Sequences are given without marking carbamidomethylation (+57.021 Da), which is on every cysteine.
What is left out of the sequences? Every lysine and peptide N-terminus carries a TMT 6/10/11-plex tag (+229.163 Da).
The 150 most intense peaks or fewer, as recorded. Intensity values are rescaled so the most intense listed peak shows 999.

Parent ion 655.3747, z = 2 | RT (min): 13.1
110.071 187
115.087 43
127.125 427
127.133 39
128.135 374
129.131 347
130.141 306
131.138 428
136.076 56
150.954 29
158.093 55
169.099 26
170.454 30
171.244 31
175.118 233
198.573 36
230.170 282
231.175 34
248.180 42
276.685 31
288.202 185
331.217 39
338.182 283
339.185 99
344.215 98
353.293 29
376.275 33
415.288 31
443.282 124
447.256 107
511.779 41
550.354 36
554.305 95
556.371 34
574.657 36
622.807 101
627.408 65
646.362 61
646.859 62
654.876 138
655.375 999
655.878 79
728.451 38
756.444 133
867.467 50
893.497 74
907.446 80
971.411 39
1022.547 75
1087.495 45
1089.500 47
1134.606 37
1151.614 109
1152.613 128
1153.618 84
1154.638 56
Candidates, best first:
1. NVIAEHEIR (confidence 99%)
Calculated mass: 1308.7353 Da
Precursor error: -0.3 ppm
Intensity explained: 74%
Backbone bonds with an ion: 8 of 8
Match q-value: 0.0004
From protein: Ankyrin repeat and sterile alpha motif domain containing 1A (ANKS1A, A0A8V1A543)
Taxon: Gallus gallus
Peak labels:
  110.071 Imm-H
  127.125 reporter
  127.133 reporter
  128.135 reporter
  129.131 reporter
  130.141 reporter
  131.138 reporter
  158.093 y_1-NH3
  175.118 y_1
  230.170 tag ion
  231.175 tag ion iso1
  288.202 y_2
  344.215 b_1
  415.288 a_2
  443.282 b_2
  447.256 b_6^2
  511.779 b_7^2
  554.305 y_4
  556.371 b_3
  627.408 b_4
  646.362 p-H2O^2
  646.859 p-NH3^2
  655.375 p^2
  655.878 p^2 iso1
  728.451 a_5
  756.444 b_5
  867.467 y_7
  893.497 b_6
  1022.547 b_7

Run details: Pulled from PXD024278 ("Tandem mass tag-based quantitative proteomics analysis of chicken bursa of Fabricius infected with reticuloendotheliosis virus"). Species: Gallus gallus. Sample details: strain: specific-pathogen-free chicken; material: bursa of Fabricius; fraction: 5. For digestion, trypsin was used. The peptide ions were fragmented by HCD; the mass spectrometer was Q Exactive Plus.